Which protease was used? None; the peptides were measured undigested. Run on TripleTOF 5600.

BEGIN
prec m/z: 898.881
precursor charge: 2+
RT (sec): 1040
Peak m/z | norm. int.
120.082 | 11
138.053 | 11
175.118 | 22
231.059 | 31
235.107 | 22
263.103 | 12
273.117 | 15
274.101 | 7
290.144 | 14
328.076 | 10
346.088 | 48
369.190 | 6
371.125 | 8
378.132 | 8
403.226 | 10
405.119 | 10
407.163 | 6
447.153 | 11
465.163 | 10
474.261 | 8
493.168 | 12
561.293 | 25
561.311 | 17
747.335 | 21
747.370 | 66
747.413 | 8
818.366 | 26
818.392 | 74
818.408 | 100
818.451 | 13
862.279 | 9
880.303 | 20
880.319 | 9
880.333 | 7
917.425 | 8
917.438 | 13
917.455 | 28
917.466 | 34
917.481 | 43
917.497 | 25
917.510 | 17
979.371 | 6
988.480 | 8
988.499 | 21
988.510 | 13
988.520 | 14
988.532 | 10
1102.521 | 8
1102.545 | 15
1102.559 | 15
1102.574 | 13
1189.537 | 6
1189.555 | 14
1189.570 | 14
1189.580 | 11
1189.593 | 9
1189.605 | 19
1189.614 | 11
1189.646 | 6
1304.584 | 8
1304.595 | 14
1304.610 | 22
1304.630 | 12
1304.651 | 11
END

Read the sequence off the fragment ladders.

Neutral precursor mass: 1795.747 Da, from m/z 898.881 at charge 2+.

The y-ion series, read from the C-terminus, with a start of 19.018 (water plus a proton):
y1 175.118: +156.100 = R
y2 290.144: +115.026 = D
y3 403.226: +113.082 = L/I
y4 474.261: +71.035 = A
y5 561.293: +87.032 = S
y? 747.370: +186.077 = a gap that could be W, or A + D, or E + G
y? 818.408: +71.038 = A
y? 917.466: +99.058 = V
y? 988.510: +71.044 = A
y? 1102.545: +114.035 = N
y? 1189.580: +87.035 = S
y? 1304.610: +115.030 = D
MH+ minus the last y ion: 492.14 = residues not identified by this step

The b ladder begins at 1.007 (a proton) and is read from the N-terminus:
b2 231.059: +230.052 = a mass that would fit D + D
b3 346.088: +115.029 = D
b? 880.303: +534.215 = residues not identified by this step
b? 979.371: +99.068 = V

Given the precursor mass, the b ion at 346.088 and the y ion at 1304.610 break bonds that are 147.06 apart: F

Partial sequence: [230.052 Da]DFDSNAVA[186.077 Da]SALDR. Leu and Ile weigh the same, so both are written L.

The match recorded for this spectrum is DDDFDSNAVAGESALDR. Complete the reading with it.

The gap of 230.052 is DD, calculated 230.054.
The gap of 186.077 is GE, calculated 186.064.
Calculated mass 1795.750 Da; observed 1795.747 Da.

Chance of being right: 99%
Assignments: 120.082 imm. F, 175.118 y1, 231.059 b2, 235.107 int(DF-CO), 263.103 int(DF), 273.117 y2-NH3, 274.101 int(GES), 290.144 y2, 328.076 b3-H2O, 346.088 b3, 378.132 int(DDF), 403.226 y3, 465.163 int(DFDS), 474.261 y4, 561.293 y5, 747.370 y7, 818.408 y8, 862.279 b8-H2O, 880.303 b8, 917.466 y9, 979.371 b9, 988.510 y10, 1102.545 y11, 1189.580 y12, 1304.610 y13